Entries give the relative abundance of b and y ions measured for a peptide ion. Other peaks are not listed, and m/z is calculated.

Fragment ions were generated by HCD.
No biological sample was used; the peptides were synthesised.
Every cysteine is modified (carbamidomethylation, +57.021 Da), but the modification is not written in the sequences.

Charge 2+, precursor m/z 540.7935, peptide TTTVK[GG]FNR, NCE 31
203.103 24 b2
289.162 11 y2
304.150 4 b3
339.688 5 y4^2
389.222 7 y5^2
436.230 43 y3
439.746 17 y6^2
490.270 4 y7^2
678.368 85 y4
777.437 51 y5
878.484 100 y6
979.532 6 y7

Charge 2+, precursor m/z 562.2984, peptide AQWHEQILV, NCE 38
118.086 18 y1
200.103 20 b2
231.170 25 y2
326.646 4 b5^2
386.182 4 b3
390.675 3 b6^2
523.241 22 b4
652.284 55 b5
780.342 100 b6
893.426 25 b7

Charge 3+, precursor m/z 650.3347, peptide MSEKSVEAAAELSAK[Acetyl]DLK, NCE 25
147.113 12 y1
219.080 1 b2
260.197 8 y2
331.663 1 b6^2
352.203 3 y6^2
375.224 10 y3
396.184 2 b7^2
408.745 13 y7^2
431.702 16 b8^2
467.221 39 b9^2
473.266 2 y8^2
502.740 31 b10^2
508.785 7 y9^2
545.329 14 y4
567.261 44 b11^2
616.366 34 y5
623.803 8 b12^2
644.343 14 y12^2
667.319 8 b13^2
703.398 100 y6
791.360 8 b7
816.483 50 y7
845.404 6 b16^2
862.398 19 b8
865.962 2 y16^2
909.478 6 y17^2
933.435 31 b9
945.525 34 y8
1004.472 18 b10
1016.562 18 y9
1133.514 34 b11

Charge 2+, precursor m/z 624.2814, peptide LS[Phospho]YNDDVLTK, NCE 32
147.113 36 y1
248.160 70 y2
281.090 20 b2
361.245 80 y3
402.709 2 y7^2
460.313 46 y4
484.240 2 y8^2
690.367 52 y6
804.410 100 y7
967.473 36 y8
1134.471 11 y9